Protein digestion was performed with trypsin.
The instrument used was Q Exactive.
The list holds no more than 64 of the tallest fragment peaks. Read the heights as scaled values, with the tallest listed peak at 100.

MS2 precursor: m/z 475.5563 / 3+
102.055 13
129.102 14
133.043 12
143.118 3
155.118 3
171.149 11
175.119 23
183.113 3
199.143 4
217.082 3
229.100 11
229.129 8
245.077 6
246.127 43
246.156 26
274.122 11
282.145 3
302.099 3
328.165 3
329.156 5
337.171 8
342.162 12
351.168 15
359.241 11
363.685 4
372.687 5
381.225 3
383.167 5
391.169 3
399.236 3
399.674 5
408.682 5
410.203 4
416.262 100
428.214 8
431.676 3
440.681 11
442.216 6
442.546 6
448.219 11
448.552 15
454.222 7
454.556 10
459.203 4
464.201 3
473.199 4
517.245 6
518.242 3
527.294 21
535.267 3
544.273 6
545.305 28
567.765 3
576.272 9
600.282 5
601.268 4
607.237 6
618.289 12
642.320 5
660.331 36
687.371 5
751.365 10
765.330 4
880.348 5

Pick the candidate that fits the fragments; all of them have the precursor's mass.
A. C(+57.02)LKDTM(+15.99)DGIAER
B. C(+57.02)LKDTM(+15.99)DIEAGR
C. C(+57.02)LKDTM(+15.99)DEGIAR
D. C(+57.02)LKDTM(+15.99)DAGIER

Answer: C
Tally of matched b and y ions: 11 for A, 11 for B, 14 for C and 11 for D.

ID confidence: confident, 99%
Peak assignments: y1+ 175.119 | y2+ 246.156 | y3+ 359.241 | y4+ 416.262 | y5+ 545.305 | y6+ 660.331 | y10++ 576.272 | b2+ 274.122 | b4+ 517.245 | b5+ 618.289 | b6+ 765.330 | b6++ 383.167 | b7+ 880.348 | b7++ 440.681 | y2-NH3+ 229.129 | y4-NH3+ 399.236 | y5-H2O+ 527.294 | y6-H2O+ 642.320 | y10-CH4SO++ 544.273 | b5-H2O+ 600.282 | b5-NH3+ 601.268 | b7-H2O++ 431.676 | a1+ 133.043 | a2+ 246.127 | prec-CH4SO+++ 454.222 | internal-DT 217.082 | internal-DE 245.077 | internal-DEG 302.099 | immonium E 102.055 | prec-CH4SO+++ 13C 454.556